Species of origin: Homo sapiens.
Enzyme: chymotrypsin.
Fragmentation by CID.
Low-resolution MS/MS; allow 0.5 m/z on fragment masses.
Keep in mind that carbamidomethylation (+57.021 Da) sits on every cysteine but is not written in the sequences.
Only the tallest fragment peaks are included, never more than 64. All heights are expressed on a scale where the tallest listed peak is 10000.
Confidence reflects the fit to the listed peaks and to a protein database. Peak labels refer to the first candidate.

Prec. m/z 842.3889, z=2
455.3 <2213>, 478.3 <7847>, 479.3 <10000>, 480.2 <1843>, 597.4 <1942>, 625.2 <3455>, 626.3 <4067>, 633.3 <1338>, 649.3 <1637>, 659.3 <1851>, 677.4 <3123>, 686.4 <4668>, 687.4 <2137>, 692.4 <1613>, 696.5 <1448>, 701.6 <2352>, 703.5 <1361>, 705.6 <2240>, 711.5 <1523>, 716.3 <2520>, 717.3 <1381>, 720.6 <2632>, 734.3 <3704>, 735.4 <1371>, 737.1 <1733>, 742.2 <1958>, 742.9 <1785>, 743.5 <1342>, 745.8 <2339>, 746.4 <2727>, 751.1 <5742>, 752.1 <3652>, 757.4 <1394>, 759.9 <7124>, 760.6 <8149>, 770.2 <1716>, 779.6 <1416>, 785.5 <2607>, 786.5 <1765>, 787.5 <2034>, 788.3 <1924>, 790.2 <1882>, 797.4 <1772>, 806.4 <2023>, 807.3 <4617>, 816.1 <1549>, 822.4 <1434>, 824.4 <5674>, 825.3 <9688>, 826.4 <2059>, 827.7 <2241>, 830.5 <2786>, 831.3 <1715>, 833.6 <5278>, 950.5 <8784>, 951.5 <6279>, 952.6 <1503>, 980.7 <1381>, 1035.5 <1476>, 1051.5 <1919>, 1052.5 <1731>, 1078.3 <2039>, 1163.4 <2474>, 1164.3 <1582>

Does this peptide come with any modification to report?
None to report.

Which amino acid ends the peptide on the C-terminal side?
Phenylalanine (F)

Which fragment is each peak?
{"b4-H2O": 455.3, "b5": 633.3, "y5": 649.3, "b6-H2O": 716.3, "b6-H2O M+1": 717.3, "y12^2": 720.6, "b6": 734.3, "b6 M+1": 735.4, "b13^2": 759.9, "precursor-H2O^2": 833.6, "y8": 950.5, "y8 M+1": 951.5, "b9": 1035.5, "y9": 1051.5, "b10": 1163.4, "b10 M+1": 1164.3}

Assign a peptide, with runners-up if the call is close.
EDLDCTPGFQQKVF, probability 0.99

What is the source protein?
Cadherin-13 (CDH13, P55290), residues 23 to 36.

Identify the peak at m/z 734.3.
For m/z 734.3, the assignment is b6: the first 6 residues (EDLDCT), charge 1+.

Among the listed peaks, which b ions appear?
b5, b6, b9, b10 and b13.